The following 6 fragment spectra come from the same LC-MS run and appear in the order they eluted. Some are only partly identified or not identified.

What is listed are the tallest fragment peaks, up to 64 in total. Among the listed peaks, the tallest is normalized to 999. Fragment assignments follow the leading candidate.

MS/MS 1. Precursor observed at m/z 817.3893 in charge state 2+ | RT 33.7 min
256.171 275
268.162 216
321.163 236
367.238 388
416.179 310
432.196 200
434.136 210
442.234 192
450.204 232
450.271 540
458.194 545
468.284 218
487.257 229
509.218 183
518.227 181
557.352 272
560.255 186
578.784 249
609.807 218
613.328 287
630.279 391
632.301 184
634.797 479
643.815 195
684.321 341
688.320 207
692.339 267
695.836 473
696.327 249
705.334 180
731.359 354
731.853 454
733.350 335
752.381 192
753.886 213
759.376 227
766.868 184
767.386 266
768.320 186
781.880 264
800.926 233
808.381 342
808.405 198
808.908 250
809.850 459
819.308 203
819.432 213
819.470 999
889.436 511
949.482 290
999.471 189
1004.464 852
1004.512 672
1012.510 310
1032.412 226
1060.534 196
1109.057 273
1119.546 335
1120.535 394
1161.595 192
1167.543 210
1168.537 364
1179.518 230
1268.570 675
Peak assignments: {"y2 +C(pam)K": 321.16, "y3 +E": 450.20, "y5 +EL": 692.34, "y8 +PSK": 1004.51, "y9 +D": 1119.55, "y10++ +V": 609.81, "y12++ +GD": 695.84, "y13++ +A": 731.36, "y14++ +A": 766.87, "b5": 416.18, "b7 +VD": 630.28, "y3-H2O": 432.20, "y7-H2O": 889.44, "b12-NH3": 1167.54, "parent-H2O++": 808.38, "int PSKE": 442.23}
Rank 1: TAAGDVDPSKELEC(pam)K
Match confidence: 99%
From protein: Astrotactin-1 (ASTN1, O14525) | Position in protein: 22-36 | Protein's organism: Homo sapiens

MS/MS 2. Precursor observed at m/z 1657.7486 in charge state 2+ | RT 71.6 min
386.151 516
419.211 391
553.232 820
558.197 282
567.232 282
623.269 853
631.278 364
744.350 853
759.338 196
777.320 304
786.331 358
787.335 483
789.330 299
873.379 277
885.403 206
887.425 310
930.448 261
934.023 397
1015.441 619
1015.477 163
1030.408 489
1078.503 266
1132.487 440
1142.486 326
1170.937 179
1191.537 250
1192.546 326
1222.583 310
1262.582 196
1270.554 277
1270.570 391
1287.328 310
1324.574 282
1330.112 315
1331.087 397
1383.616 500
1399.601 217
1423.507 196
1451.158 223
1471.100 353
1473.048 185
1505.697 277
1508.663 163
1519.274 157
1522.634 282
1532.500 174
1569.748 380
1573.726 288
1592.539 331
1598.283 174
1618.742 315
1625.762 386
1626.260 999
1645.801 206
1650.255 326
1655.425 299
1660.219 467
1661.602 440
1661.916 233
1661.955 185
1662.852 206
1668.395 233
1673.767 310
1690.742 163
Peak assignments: {"y5": 623.27, "y6 +Y": 786.33, "y7 +V": 885.40, "y9 +QE": 1142.49, "y10 +Q": 1270.55, "b7": 744.35, "b8 +E": 873.38, "b15": 1618.74, "parent-CH4SO++": 1625.76, "parent-CH4SO++ isotope": 1626.26}
Rank 1: VAEDLESEGLM(ox)AEEVQAVQQQEVYGMM(diox)PR
Match confidence: 20%
Runners-up: VAEDLESEGLM(ox)AEEVQAVQQQEVYGM(diox)MPR (prob. 20%); none of these (prob. 60%)
The doubt is over which residue is modified.

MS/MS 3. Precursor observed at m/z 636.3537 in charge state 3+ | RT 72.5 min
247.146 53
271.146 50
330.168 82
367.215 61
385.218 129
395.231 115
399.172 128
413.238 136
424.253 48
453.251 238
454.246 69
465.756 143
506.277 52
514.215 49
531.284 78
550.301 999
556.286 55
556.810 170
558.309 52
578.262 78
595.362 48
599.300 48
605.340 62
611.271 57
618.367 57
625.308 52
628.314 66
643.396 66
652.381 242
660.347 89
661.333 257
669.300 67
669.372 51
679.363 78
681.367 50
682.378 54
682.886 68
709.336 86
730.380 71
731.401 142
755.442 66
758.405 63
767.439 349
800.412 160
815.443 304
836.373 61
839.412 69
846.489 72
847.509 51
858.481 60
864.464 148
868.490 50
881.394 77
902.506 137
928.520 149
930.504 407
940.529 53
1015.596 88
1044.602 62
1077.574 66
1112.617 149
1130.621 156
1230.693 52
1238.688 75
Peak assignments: {"y4": 453.25, "y5 +P": 550.30, "y8 +SVQ": 864.46, "b7": 767.44, "b8 +Y": 930.50, "b8++": 465.76, "b10 +IS": 1130.62, "y6-H2O": 660.35, "y6-NH3": 661.33, "b10-H2O": 1112.62, "b10-H2O++": 556.81, "a8": 902.51, "int TDL": 330.17, "int DLR": 385.22, "int PPSL": 395.23}
Rank 1: ATDLRPIYISVQPPSLH
Match confidence: 90%
From protein: Guanylate kinase (GUK1, Q16774) | Position in protein: 112-128 | Protein's organism: Homo sapiens

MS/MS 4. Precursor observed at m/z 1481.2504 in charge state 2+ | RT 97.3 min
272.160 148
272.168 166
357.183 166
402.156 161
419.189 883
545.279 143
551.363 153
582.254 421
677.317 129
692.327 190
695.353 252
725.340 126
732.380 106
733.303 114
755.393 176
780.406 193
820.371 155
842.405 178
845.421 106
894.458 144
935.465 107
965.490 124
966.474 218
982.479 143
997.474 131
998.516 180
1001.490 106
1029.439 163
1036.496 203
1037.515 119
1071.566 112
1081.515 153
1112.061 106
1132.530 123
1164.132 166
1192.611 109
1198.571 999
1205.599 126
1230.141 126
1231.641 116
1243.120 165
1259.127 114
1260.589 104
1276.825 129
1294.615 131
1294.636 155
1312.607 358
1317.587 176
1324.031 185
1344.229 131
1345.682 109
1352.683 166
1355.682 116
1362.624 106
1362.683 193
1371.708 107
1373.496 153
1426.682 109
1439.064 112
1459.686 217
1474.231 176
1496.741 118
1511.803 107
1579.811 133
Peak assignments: {"y5": 419.19, "y6 +Y": 582.25, "y8 +FL": 842.41, "y12": 1198.57, "y13 +N": 1312.61, "y15 +AL": 1496.74, "b3 +TVA": 272.16, "b8": 755.39, "b13": 1352.68, "y13-H2O": 1294.62}
Rank 1: TVAIPSGENQINQIALNPTGTFLYAASGN
Match confidence: 90%
From protein: Kinesin-like protein KIF21A (KIF21A, Q7Z4S6) | Position in protein: 1444-1472 | Protein's organism: Homo sapiens

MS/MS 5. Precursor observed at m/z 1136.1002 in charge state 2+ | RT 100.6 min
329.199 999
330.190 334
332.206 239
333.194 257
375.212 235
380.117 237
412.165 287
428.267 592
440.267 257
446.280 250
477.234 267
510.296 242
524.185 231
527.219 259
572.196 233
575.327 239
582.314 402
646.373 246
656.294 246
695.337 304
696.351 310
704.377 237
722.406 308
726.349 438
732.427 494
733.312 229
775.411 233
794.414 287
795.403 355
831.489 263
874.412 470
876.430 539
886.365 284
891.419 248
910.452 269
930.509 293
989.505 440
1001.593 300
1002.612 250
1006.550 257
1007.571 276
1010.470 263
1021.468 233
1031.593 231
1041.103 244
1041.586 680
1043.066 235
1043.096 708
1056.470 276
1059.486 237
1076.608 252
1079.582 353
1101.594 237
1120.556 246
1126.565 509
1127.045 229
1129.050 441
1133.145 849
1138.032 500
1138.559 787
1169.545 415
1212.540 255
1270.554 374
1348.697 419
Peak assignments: {"y2 +WK": 333.19, "y3 +I": 446.28, "y9": 1031.59, "b6": 695.34, "b7 +V": 794.41, "y3-H2O": 428.27, "b8-H2O": 891.42}
Rank 1: FLGDYVVDLDTSQLSLGIWK at M+2
Match confidence: 60%
Runners-up: none of these (prob. 40%)

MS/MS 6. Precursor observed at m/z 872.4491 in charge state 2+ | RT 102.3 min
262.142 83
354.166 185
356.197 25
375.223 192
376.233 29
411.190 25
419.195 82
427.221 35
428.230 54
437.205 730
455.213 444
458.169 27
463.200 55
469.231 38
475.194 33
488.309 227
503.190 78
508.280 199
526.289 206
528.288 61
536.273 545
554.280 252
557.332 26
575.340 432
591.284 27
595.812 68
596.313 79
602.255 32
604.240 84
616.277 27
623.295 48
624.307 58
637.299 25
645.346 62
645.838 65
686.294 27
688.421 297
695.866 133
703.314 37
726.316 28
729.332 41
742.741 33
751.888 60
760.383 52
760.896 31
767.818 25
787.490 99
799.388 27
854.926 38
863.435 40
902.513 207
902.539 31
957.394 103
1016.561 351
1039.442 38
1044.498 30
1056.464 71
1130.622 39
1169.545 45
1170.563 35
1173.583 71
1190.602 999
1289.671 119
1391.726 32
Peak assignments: {"y2 +DK": 262.14, "y3 +L": 375.22, "y4 +L": 488.31, "y5 +S": 575.34, "y6 +L": 688.42, "y7 +V": 787.49, "y8 +D": 902.51, "y9 +N": 1016.56, "y10 +C(pam)": 1190.60, "y10++": 595.81, "y11 +V": 1289.67, "y11++": 645.35, "y12++ +T": 695.87, "y13++ +E": 760.38, "b3 +(pyro)-ELE": 354.17, "b4 +T": 455.21, "b5 +V": 554.28, "b8 +C(pam)ND": 957.39, "b9 +V": 1056.46, "b10 +L": 1169.55, "y5-H2O": 557.33, "y10-NH3": 1173.58, "b4-H2O": 437.21, "b5-H2O": 536.27, "b9-NH3": 1039.44, "a4": 427.22, "a5": 526.29, "parent-H2O++": 863.44, "int VC(pam)ND": 503.19, "y10++ isotope": 596.31}
Rank 1: (pyro)-ELETVC(pam)NDVLSLLDK
Match confidence: 75%
Runners-up: none of these (prob. 25%)

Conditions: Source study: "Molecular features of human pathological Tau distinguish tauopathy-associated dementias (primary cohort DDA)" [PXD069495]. The sample was prepared from Homo sapiens. Sample details: material: cerebral cortex; clinical group: chronic traumatic encephalopathy; extract: sarkosyl-insoluble fraction. Proteins were proteolysed with trypsin. The data come from timsTOF Pro.